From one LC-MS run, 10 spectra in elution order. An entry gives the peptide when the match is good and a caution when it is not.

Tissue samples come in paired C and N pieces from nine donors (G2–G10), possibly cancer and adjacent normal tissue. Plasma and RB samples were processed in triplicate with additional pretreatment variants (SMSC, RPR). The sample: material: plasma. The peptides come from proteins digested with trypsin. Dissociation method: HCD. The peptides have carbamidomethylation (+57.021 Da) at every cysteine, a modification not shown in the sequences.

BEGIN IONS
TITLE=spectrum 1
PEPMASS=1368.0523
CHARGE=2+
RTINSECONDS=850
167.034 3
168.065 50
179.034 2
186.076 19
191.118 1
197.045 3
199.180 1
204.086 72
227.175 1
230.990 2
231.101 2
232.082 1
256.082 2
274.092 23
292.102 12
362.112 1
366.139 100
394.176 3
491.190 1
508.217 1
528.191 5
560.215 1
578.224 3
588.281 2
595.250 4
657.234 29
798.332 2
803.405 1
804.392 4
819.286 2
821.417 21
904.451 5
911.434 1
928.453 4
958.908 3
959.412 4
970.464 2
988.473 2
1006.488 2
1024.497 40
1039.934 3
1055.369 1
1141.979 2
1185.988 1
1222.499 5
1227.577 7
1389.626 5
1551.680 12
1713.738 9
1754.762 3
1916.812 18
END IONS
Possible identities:
* LISN[+1913.6770]CSK (0.90)
What each peak is: HexNAc-2H2O oxonium (168.065), HexNAc-H2O oxonium (186.076), a2+ (199.180), HexNAc oxonium (204.086), b2+ (227.175), NeuAc-H2O oxonium (274.092), NeuAc oxonium (292.102), SNC internal (362.112), HexHexNAc oxonium (366.139), y3+ (394.176), y4-NH3+ (491.190), y4+ (508.217), Hex2HexNAc oxonium (528.191), y5-NH3+ (578.224), b5+ (588.281), y5+ (595.250), HexHexNAcNeuAc oxonium (657.234), Y0+ (821.417), Y1+ (1024.497), Y2+ (1227.577), Y3+ (1389.626), Y4+ (1551.680), Y5+ (1713.738)

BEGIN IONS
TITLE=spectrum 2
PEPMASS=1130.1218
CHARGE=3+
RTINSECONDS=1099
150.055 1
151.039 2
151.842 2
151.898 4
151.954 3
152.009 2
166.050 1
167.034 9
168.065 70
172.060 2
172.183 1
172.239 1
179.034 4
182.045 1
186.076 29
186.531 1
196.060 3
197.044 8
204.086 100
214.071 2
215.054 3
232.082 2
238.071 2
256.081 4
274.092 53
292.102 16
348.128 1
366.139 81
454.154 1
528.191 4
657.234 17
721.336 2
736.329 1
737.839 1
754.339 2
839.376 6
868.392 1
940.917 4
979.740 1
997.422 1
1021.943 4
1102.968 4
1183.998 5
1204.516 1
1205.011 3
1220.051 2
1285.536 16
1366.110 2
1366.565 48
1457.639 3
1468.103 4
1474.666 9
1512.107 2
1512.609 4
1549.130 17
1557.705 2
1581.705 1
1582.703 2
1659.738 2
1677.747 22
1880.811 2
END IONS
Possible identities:
* YAEDKFN[+1913.6770]ETTEK (0.90)
What each peak is: HexNAc-2H2O oxonium (168.065), HexNAc-H2O oxonium (186.076), HexNAc oxonium (204.086), NeuAc-H2O oxonium (274.092), NeuAc oxonium (292.102), HexHexNAc oxonium (366.139), Hex2HexNAc oxonium (528.191), HexHexNAcNeuAc oxonium (657.234), y6+ (721.336), b6-H2O+ (736.329), Y0++ (737.839), b6+ (754.339), Y1++ (839.376), b7+ (868.392), Y2++ (940.917), b8+ (997.422), Y3++ (1021.943), Y4++ (1102.968), Y5++ (1183.998), Y0+ (1474.666), Y1+ (1677.747), Y2+ (1880.811)

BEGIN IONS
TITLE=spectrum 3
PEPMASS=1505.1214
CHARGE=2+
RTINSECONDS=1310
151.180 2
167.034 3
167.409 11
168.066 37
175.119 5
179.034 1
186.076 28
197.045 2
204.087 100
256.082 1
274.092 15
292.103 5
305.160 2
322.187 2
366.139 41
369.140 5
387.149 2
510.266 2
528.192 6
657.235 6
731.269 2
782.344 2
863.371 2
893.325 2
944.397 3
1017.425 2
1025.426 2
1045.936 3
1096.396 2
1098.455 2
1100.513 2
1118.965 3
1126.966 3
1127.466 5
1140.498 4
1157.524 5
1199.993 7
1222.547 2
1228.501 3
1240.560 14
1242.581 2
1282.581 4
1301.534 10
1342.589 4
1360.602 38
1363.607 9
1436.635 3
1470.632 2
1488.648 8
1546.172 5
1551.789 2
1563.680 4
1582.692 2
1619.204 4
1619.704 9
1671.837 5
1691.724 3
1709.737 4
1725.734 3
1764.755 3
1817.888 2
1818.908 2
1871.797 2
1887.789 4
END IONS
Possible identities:
* EEQFNSTFR plus an N-glycan near 1851 Da; its composition is open, taking the precursor as the M+1 isotope peak (0.90)
What each peak is: HexNAc-2H2O oxonium (168.066), y1+ (175.119), HexNAc-H2O oxonium (186.076), HexNAc oxonium (204.087), y2-NH3+ (305.160), y2+ (322.187), HexHexNAc oxonium (366.139), b3-H2O+ (369.140), b3+ (387.149), y4+ (510.266), Hex2HexNAc oxonium (528.192), Y2++ (782.344), Y3++ (863.371), Y4++ (944.397), Y5++ (1025.426), Y0+ (1157.524), Y1+ (1360.602), Y2+ (1563.680), Y2+Fuc+ (1709.737), Y3+ (1725.734), Y4+ (1887.789)

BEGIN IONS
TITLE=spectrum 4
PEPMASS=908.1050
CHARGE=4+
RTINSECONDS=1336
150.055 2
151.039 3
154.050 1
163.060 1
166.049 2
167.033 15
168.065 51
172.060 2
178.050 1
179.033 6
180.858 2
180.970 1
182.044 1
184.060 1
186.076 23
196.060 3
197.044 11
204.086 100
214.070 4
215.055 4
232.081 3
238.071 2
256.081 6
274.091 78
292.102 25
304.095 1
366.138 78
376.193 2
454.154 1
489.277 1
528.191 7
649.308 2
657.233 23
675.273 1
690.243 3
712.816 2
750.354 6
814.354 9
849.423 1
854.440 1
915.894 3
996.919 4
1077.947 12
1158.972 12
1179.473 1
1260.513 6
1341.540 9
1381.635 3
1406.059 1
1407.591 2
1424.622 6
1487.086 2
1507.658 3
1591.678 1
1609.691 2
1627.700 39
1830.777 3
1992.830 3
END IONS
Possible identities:
* MDGASN[+2204.7724]VTCINSR (0.90)
What each peak is: HexNAc-2H2O oxonium (168.065), HexNAc-H2O oxonium (186.076), HexNAc oxonium (204.086), NeuAc-H2O oxonium (274.091), NeuAc oxonium (292.102), b3+ (304.095), HexHexNAc oxonium (366.138), y3+ (376.193), y4+ (489.277), Hex2HexNAc oxonium (528.191), y5+ (649.308), HexHexNAcNeuAc oxonium (657.233), b7+ (675.273), Y0++ (712.816), y6+ (750.354), Y1++ (814.354), y7+ (849.423), Y2++ (915.894), Y3++ (996.919), Y4++ (1077.947), Y5++ (1158.972), Y0+ (1424.622), Y1+ (1627.700), Y2+ (1830.777), Y3+ (1992.830)

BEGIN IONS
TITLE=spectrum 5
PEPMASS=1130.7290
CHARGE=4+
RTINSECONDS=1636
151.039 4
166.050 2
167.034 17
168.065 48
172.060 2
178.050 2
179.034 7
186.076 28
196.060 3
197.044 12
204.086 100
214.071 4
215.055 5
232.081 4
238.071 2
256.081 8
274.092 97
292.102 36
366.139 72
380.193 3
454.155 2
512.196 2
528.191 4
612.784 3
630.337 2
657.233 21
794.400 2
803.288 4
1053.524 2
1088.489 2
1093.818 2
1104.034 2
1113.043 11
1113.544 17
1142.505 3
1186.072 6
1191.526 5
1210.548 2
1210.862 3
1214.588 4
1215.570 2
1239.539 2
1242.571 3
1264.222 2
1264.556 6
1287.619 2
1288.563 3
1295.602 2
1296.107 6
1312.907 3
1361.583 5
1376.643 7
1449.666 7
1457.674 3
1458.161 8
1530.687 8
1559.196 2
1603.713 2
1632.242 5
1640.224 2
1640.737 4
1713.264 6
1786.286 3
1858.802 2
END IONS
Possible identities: no confident match

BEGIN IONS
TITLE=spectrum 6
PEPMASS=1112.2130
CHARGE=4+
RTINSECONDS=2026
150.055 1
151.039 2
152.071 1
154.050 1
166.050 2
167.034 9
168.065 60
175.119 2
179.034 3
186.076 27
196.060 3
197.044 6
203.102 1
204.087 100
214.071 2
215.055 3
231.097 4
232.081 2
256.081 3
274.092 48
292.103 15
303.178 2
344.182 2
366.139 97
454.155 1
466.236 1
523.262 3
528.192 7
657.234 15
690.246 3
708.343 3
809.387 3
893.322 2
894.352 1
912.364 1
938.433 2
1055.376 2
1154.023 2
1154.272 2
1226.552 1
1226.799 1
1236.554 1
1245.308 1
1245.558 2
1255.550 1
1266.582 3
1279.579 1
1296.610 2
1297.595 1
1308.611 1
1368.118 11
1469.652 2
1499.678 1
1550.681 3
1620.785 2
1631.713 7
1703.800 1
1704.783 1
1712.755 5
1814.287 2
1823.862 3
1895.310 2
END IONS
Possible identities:
* TELFSSSCPGGIMLN[+1913.6770]ETGQGYQR (0.90)
What each peak is: HexNAc-2H2O oxonium (168.065), y1+ (175.119), HexNAc-H2O oxonium (186.076), a2+ (203.102), HexNAc oxonium (204.087), b2+ (231.097), NeuAc-H2O oxonium (274.092), NeuAc oxonium (292.103), y2+ (303.178), b3+ (344.182), HexHexNAc oxonium (366.139), y3+ (466.236), y4+ (523.262), Hex2HexNAc oxonium (528.192), HexHexNAcNeuAc oxonium (657.234), y6+ (708.343), y7+ (809.387), y8+ (938.433), b12+ (1236.554), Y0++ (1266.582), y11-NH3+ (1279.579), y11+ (1296.610), Y1++ (1368.118), Y2++ (1469.652), Y3++ (1550.681), y15+ (1620.785), Y4++ (1631.713)

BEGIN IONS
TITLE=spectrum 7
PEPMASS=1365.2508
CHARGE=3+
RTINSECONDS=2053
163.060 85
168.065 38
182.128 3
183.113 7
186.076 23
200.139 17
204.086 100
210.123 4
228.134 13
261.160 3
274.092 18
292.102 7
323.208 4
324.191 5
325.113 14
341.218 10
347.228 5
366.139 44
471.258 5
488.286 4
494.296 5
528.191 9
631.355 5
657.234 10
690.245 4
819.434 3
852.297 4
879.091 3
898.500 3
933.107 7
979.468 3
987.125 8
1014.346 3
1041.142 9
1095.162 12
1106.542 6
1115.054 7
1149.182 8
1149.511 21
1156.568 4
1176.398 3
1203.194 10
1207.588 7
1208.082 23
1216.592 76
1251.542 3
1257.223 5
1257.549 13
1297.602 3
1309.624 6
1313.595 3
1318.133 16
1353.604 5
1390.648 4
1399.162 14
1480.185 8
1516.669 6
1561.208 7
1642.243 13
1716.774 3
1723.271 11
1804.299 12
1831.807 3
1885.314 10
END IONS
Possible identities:
* QVLFLDTVYGNCSTHFTVK carrying about 1865 Da of N-glycan of unsettled composition (0.90)
What each peak is: HexNAc-2H2O oxonium (168.065), HexNAc-H2O oxonium (186.076), a2+ (200.139), HexNAc oxonium (204.086), b2-H2O+ (210.123), b2+ (228.134), LF internal (261.160), b3-H2O+ (323.208), b3-NH3+ (324.191), b3+ (341.218), y3+ (347.228), HexHexNAc oxonium (366.139), b4-NH3+ (471.258), b4+ (488.286), y4+ (494.296), Hex2HexNAc oxonium (528.191), y5+ (631.355), y7+ (819.434), Y2+++ (879.091), b8-H2O+ (898.500), Y3+++ (933.107), y8+ (979.468), Y4+++ (987.125), Y5+++ (1041.142), Y0++ (1115.054), Y1++ (1216.592), y11+ (1313.595), Y2++ (1318.133), Y3++ (1399.162), Y4++ (1480.185), Y5++ (1561.208)

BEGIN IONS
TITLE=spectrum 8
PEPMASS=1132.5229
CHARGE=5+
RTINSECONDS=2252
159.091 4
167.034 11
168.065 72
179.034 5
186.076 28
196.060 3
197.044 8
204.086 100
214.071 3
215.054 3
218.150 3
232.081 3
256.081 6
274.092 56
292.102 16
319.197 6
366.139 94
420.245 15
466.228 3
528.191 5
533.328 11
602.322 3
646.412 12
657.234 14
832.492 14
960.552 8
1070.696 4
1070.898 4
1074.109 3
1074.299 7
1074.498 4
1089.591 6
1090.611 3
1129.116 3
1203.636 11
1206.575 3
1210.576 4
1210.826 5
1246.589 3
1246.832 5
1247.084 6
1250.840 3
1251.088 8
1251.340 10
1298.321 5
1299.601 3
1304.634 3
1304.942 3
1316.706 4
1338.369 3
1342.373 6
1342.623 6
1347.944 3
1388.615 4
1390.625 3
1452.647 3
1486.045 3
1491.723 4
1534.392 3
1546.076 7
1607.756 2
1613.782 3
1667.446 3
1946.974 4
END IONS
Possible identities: no reliable match

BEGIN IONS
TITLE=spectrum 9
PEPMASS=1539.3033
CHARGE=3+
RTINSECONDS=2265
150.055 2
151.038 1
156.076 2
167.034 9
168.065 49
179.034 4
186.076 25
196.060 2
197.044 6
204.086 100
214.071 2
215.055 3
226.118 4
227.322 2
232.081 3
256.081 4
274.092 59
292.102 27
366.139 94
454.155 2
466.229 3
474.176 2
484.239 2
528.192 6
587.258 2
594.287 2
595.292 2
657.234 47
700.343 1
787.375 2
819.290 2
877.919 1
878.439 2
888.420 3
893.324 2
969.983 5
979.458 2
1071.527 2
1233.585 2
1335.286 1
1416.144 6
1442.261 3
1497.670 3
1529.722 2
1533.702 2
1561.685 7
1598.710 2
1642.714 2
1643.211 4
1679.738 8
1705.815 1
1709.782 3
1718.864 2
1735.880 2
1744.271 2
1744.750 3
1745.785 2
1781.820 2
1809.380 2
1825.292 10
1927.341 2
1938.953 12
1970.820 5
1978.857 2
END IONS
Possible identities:
* ALPQPQNVTSLLGCTH, glycosylated (about 2880 Da of glycan, composition uncertain) (0.90)
What each peak is: y1+ (156.076), HexNAc-2H2O oxonium (168.065), HexNAc-H2O oxonium (186.076), HexNAc oxonium (204.086), PQ internal (226.118), HexHexNAc oxonium (366.139), y4+ (474.176), Hex2HexNAc oxonium (528.192), y5+ (587.258), y6+ (700.343), y7+ (787.375), y8+ (888.420), Y1++ (969.983), Y2++ (1071.527), Y0+ (1735.880), Y1+ (1938.953)

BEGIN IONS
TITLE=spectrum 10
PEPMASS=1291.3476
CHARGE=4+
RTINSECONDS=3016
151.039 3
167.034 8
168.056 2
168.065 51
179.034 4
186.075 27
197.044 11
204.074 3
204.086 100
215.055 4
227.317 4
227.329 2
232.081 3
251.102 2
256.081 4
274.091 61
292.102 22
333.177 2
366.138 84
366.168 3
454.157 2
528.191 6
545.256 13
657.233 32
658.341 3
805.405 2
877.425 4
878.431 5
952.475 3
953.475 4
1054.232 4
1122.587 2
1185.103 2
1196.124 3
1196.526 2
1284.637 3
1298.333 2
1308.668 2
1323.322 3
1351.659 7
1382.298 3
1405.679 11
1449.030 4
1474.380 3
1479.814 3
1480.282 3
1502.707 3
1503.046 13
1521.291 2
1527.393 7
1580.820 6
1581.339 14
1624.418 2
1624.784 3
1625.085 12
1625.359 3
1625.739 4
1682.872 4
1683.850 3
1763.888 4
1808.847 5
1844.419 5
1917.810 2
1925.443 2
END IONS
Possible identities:
* KLSSWVLLM[+15.9949]KYLGN[+2204.7724]ATAIFFLPDEGK (0.90)
What each peak is: HexNAc-2H2O oxonium (168.065), HexNAc-H2O oxonium (186.075), HexNAc oxonium (204.086), NeuAc-H2O oxonium (274.091), NeuAc oxonium (292.102), y3+ (333.177), HexHexNAc oxonium (366.138), Hex2HexNAc oxonium (528.191), y5+ (545.256), HexHexNAcNeuAc oxonium (657.233), y6+ (658.341), y7+ (805.405), y8+ (952.475), y8+ isotope (953.475), Y1+++ (1054.232), y12+ (1308.668), y13-NH3+ (1405.679), Y1++ (1580.820), Y4++ (1844.419), Y5++ (1925.443)